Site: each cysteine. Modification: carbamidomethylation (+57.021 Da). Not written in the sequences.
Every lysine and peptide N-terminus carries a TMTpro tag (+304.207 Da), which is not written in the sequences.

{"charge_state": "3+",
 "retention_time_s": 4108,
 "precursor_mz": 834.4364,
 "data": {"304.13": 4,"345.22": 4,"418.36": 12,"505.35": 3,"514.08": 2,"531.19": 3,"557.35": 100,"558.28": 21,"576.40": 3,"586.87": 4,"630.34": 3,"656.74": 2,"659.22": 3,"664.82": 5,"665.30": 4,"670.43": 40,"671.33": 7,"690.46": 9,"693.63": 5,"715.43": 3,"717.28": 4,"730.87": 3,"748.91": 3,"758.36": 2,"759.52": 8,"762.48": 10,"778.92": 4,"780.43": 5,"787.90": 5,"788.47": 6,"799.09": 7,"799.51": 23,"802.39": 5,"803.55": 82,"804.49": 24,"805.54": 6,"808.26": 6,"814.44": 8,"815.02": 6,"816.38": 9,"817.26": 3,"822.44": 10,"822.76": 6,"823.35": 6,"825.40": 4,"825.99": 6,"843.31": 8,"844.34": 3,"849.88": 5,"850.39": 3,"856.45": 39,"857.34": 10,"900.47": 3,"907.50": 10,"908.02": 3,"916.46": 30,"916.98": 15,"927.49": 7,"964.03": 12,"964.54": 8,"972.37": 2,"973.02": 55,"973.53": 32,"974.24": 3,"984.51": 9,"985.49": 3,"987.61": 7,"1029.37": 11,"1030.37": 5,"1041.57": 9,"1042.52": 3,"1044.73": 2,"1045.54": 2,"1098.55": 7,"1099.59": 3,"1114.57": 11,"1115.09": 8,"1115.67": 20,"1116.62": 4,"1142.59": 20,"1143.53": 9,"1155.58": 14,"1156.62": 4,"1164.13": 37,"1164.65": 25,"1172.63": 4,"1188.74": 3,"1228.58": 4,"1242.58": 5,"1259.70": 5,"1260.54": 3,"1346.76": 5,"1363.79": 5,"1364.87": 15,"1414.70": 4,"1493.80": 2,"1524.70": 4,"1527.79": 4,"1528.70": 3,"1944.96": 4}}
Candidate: ISANLPSGAGSSGGGGAGELPDAVR - 0.99
Mods: only the fixed ones
Calculated mass: 2500.2842 Da
Precursor mass error: +1.3 ppm
Bonds covered: 23 of 24
Source protein: Multidrug resistance protein B (KY5_6679, A0A291QJJ1)
Precursor neutral mass: 2500.287 Da
Stretches of unproven order: P21-D22
Peak identities:
345.22,y3
418.36,b1
505.35,b2
557.35,y5
558.28,y5 iso1
576.40,b3
670.43,y6
671.33,y6 iso1
690.46,b4
748.91,y18-H2O^2+
759.52,b15^2+
778.92,b16-H2O^2+
799.51,y7
803.55,b5
804.49,b5 iso1
814.44,b17-H2O^2+
849.88,y20^2+
856.45,y8
857.34,y8 iso1
900.47,b6
907.50,b19-H2O^2+
916.46,b19^2+
927.49,y9
973.02,b20^2+
984.51,y10
985.49,y10 iso1
987.61,b7
1041.57,y11
1044.73,b8
1098.55,y12
1099.59,y12 iso1
1114.57,b23^2+
1115.67,b9
1116.62,b9 iso1
1155.58,y13
1156.62,y13 iso1
1164.13,b24^2+
1172.63,b10
1242.58,y14
1259.70,b11
1260.54,b11 iso1
1346.76,b12
1944.96,b20

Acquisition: The biological material was derived from Streptomyces formicae. Conditions of this sample: material: whole-cell biomass; medium: SFM agar; time: 5 days growth. The protease here was trypsin. Spectra were acquired by CID fragmentation; the instrument was Orbitrap Eclipse. MS2 resolution: low (0.5 m/z tolerance).